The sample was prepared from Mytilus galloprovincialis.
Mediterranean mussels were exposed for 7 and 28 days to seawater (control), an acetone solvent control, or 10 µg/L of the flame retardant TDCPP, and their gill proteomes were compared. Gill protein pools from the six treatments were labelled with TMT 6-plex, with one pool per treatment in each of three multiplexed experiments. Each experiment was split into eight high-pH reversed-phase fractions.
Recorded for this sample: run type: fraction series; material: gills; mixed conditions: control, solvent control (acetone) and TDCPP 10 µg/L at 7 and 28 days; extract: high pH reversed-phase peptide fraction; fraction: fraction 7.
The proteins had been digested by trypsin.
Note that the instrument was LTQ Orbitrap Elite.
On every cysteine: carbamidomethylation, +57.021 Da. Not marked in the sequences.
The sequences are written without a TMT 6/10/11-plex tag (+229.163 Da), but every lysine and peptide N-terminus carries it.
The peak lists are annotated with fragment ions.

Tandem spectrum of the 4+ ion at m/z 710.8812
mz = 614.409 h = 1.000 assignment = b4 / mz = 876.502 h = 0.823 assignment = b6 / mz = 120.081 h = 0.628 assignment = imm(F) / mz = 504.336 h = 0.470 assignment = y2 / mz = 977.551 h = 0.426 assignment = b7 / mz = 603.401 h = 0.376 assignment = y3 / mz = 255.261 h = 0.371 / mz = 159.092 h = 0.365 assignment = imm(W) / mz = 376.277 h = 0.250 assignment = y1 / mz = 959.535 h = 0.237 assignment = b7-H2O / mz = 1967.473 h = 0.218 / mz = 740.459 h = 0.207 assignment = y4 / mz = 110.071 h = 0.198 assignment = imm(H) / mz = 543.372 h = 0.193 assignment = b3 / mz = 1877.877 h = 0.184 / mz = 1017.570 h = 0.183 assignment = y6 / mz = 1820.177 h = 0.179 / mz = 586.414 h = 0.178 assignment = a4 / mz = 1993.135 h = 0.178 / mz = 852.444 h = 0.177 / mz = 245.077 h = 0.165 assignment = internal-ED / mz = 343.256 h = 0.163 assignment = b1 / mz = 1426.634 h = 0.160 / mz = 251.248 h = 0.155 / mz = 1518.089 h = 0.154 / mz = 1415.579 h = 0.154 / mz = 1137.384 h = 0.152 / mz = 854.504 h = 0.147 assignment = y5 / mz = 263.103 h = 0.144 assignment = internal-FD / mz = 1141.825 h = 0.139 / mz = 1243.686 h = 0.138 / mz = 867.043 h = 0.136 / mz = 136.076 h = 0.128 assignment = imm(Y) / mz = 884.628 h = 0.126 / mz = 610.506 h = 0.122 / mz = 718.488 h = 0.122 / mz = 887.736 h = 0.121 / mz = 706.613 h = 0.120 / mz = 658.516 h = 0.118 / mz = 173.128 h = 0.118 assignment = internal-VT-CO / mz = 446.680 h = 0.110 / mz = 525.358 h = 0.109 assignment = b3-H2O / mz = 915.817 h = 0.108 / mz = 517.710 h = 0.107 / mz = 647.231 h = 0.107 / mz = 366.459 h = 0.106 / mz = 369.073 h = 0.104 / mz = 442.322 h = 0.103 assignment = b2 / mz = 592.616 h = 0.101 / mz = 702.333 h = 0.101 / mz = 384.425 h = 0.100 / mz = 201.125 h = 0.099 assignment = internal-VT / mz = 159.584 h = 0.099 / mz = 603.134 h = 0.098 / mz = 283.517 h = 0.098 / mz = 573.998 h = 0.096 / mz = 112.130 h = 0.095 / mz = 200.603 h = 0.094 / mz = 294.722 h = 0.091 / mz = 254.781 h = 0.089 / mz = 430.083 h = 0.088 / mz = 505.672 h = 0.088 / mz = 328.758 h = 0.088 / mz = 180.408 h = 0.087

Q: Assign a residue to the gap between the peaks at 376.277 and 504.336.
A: The residue mass of glutamine (Q) is 128.059, which matches the gap of 128.059.

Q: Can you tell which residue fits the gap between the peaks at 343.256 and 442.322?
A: The two peaks differ by 99.066; this matches valine (V), residue mass 99.068.

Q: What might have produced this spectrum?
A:
- LVTAFDTVEDFWGLYNHVQK 99%

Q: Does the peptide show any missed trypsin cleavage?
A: Missed cleavages: none.

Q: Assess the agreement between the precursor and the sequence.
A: A theoretical m/z of 710.8810 puts the error at +0.2 ppm.

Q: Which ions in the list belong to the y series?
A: y1, y2, y3, y4, y5 and y6.